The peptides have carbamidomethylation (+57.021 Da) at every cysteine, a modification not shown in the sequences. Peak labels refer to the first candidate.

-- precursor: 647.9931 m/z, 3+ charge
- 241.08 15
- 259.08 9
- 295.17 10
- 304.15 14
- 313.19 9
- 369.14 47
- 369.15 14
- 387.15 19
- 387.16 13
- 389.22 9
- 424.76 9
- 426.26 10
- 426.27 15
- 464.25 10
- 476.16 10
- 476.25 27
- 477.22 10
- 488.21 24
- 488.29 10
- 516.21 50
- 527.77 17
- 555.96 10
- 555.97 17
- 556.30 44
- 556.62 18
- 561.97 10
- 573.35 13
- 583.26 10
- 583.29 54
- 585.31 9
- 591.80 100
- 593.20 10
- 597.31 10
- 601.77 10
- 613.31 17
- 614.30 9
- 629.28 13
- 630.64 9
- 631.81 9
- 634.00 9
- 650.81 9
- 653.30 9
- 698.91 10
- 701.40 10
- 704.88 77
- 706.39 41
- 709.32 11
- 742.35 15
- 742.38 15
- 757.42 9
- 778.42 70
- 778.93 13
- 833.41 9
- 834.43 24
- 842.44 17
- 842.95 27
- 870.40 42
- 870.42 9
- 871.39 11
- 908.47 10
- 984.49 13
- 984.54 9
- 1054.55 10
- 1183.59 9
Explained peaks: 591.80: y11^2; 704.88: y13^2; 778.42: y14^2; 583.29: y11-17^2; 516.21: b4-18; 369.14: b3-18; 870.40: y8; 476.25: y5; 387.15: b3; 613.31: y6; 527.77: y10^2; 842.44: y15^2; 742.38: b6-18; 742.35: y7; 241.08: b2-18; 426.27: int ILQA; 629.28: b5-18; 1054.55: b9-18; 561.97: y15^3; 1183.59: b10-17; 389.22: int QFI; 870.42: b7-18; 313.19: int LQA
Sequences that fit:
* EEQFILQAIQEHGQSGK: 0.99
Modified residues: none
Elemental formula: C84H132N24O29
Calculated mass: 1940.9592 Da
Share of listed intensity explained: 55%
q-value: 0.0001
Protein match: Uncharacterized protein (NEF87_001432, A0ABY6HQI2)
Location: 9-25
Precursor neutral mass: 1940.957 Da
Residues whose order the peaks leave open: A8-I9, G13-K17

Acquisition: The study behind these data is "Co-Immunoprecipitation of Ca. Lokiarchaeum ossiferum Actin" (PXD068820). The sample was obtained from Candidatus Lokiarchaeum ossiferum. Experimental condition: material: formaldehyde-crosslinked cell lysate; treatment: anti-Lokiactin antibody pull-down; extract: immunoprecipitation, on-bead digest. The protease here was trypsin. Instrument: timsTOF HT.